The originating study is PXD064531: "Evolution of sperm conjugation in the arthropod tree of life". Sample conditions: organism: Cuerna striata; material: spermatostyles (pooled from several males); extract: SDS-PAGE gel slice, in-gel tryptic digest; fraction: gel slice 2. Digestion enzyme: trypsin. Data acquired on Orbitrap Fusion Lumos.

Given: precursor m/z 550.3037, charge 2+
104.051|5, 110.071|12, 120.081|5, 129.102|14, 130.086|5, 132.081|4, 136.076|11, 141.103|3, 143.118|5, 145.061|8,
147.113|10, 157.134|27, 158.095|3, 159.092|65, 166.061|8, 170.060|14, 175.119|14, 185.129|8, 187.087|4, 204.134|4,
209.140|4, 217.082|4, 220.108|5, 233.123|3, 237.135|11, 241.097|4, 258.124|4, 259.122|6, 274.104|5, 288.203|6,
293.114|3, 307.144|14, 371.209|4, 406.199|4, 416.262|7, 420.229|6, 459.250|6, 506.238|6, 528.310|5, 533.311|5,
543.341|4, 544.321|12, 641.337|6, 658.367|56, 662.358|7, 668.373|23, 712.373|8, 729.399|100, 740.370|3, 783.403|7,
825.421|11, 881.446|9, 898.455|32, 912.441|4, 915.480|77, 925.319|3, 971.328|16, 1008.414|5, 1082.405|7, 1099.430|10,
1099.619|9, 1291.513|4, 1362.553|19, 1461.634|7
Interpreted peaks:
175.12: y1
288.20: y2
416.26: y3
544.32: y4
658.37: y5
729.40: y6
915.48: y7
185.13: b2
371.21: b3
158.10: y1-NH3
641.34: y5-NH3
712.37: y6-NH3
898.46: y7-NH3
157.13: a2
258.12: int(WA)
159.09: imm(W)
Possible sequences: {"ALWANQQLR": 0.99}
Modified residues: none
Molecular formula: C49H78N16O13
Calculated mass: 1098.5934 Da
Explained intensity: 55%
Cleavages seen: 7 of 8
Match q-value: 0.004
Source protein: Cytosol aminopeptidase (g.25466, A0A1B6F785)
Observed mass: 1098.593 Da
Order not fixed by the main ion series: A1-L2